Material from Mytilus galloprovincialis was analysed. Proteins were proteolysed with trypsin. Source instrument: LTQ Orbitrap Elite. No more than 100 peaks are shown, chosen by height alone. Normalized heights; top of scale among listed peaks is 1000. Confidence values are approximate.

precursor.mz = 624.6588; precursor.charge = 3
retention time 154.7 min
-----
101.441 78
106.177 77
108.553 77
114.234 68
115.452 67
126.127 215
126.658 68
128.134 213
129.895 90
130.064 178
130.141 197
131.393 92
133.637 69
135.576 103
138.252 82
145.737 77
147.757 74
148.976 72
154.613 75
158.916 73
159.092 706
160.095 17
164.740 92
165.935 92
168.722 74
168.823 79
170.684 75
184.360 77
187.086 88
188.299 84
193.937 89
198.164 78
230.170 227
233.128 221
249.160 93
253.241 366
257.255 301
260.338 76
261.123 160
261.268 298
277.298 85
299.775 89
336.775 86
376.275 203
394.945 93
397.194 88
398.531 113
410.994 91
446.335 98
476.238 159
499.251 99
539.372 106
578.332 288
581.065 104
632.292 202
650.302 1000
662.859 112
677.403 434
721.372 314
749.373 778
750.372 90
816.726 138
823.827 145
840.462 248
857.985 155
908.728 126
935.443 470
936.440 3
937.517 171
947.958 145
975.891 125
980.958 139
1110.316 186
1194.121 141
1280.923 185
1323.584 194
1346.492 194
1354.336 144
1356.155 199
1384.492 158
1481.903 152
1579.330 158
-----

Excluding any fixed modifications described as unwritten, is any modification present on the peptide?
Yes, the peptide carries a TMT 6/10/11-plex tag on the N-terminus and a TMT 6/10/11-plex tag on K12.

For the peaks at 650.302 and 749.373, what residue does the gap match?
The spacing comes out at 99.071. That corresponds to valine (V), residue mass 99.068.

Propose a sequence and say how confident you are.
1) [TMT6plex]-MDSSVWPYVSDK[TMT6plex] [high, 99%]

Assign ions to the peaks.
126.127 is reporter, 128.134 is reporter, 130.141 is reporter, 159.092 is immonium W, 160.095 is immonium W M+1, 230.170 is whole tag, 376.275 is y1+, 476.238 is b2+, 578.332 is y3+, 632.292 is b4-H2O+, 650.302 is b4+, 677.403 is y4+, 721.372 is a5+, 749.373 is b5+, 750.372 is b5+ M+1, 840.462 is y5+, 935.443 is b6+, 936.440 is b6+ M+1, 937.517 is y6+

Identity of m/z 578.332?
The ion y3+ accounts for m/z 578.332: the last 3 residues (SDK), charge 1+.

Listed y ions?
y1, y3, y4, y5 and y6.